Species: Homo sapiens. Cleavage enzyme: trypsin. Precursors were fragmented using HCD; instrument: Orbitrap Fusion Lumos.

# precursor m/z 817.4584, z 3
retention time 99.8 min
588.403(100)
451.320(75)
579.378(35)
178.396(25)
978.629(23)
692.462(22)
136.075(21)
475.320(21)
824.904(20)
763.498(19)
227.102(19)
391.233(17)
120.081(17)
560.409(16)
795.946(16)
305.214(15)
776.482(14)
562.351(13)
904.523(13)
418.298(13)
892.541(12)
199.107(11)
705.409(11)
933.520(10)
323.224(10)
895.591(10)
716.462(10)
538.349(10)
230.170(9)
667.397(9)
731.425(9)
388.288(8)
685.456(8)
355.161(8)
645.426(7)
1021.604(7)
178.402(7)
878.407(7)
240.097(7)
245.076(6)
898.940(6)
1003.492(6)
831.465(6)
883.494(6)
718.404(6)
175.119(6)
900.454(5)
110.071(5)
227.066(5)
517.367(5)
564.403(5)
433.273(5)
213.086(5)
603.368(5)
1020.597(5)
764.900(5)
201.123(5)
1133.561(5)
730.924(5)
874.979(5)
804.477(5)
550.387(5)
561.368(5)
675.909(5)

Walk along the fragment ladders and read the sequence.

The uncharged mass of the precursor at m/z 817.4584 (3+) is 2449.353 Da.

y ladder, read from the C-terminal end, beginning with water plus a proton (19.018):
y1 451.320: +432.302 = K(+304.21)
y2 579.378: +128.058 = Q
y3 692.462: +113.084 = L/I
y4 763.498: +71.036 = A
y5 892.541: +129.043 = E
y6 1020.597: +128.056 = Q
Final y -> MH+: 1429.76 = a gap, left open

With a proton (1.007) as the starting point, the b ladder from the N-terminus reads:
b1 418.298: +417.291 = L/I with the terminal +304.21
b2 475.320: +57.022 = G
b3 588.403: +113.083 = L/I
b4 685.456: +97.053 = P
b6 895.591: +210.135 = a gap that could be L/I + P

Between the cleavages of b 895.591 and y 1020.597, by the precursor mass: 535.18 = a gap, left open

Sequence with mass gaps: [TMTpro]-LGLP<210.135><535.18>QEALQK[TMTpro]. Any L could be I.

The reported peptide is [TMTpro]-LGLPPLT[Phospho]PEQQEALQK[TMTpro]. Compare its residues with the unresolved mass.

- PL: calculated 210.137, observed 210.135
- T[Phospho]PEQ: calculated 535.168, observed 535.18
The peptide's calculated mass is 2449.348 Da.

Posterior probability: 0.99
Ion assignments: [(199.107, "int(PE-CO)"), (227.102, "int(PE)"), (305.214, "tag ion"), (355.161, "int(PEQ)"), (418.298, "b1"), (451.320, "y1"), (475.320, "b2"), (560.409, "a3"), (561.368, "y2-H2O"), (562.351, "y2-NH3"), (579.378, "y2"), (588.403, "b3"), (685.456, "b4"), (692.462, "y3"), (763.498, "y4"), (892.541, "y5"), (895.591, "b6"), (978.629, "b7-H3PO4"), (1020.597, "y6")]